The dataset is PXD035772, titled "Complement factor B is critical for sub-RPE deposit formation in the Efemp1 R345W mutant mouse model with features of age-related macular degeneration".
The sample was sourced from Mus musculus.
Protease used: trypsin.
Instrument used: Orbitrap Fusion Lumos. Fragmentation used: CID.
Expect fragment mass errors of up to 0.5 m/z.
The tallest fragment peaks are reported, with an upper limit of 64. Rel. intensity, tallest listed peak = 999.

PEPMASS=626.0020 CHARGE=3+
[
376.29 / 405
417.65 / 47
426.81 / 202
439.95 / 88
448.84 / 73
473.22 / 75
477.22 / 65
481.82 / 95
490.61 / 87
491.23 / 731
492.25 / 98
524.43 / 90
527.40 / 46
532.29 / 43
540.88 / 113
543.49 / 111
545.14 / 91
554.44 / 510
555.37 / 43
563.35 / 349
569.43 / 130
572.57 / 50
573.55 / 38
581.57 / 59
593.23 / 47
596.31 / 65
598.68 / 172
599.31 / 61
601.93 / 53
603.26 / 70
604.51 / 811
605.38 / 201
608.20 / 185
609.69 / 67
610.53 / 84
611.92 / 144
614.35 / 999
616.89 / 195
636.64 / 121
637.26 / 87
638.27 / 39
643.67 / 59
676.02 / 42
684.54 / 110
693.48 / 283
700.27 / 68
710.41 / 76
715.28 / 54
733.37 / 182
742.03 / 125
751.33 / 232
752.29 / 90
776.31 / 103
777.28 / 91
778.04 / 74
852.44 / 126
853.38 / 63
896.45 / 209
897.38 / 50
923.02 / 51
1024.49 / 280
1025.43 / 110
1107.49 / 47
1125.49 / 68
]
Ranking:
1) (tmt)-IW(diox)ATYQTM(ox)LDK(tmt)	0.85
2) other	0.15
Monoisotopic mass: 1874.9854 Da
Matched intensity: 68%
Bonds covered: 7 of 10
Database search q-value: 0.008
From protein: Collagen alpha-1(XVIII) chain (Col18a1, P39061)
Observed mass: 1874.984 Da
Residues the ladder does not order: I1-T4
Peak assignments: 376.29 is y1, 426.81 is y5++, 439.95 is b5-H2O++, 448.84 is b5++, 473.22 is y2-H2O, 481.82 is y6-H2O++, 490.61 is y6++, 491.23 is y2, 492.25 is y2 isotope, 554.44 is b7-H2O++, 563.35 is b7++, 604.51 is y3 or a3, 614.35 is b3-H2O, 636.64 is b8++, 684.54 is b9-H2O++, 693.48 is b9++, 715.28 is b4-H2O, 733.37 is b4, 742.03 is b10-H2O++, 751.33 is y4 or b10++, 852.44 is y5, 853.38 is y5 isotope, 896.45 is b5, 897.38 is b5 isotope, 1024.49 is b6, 1025.43 is b6 isotope, 1125.49 is b7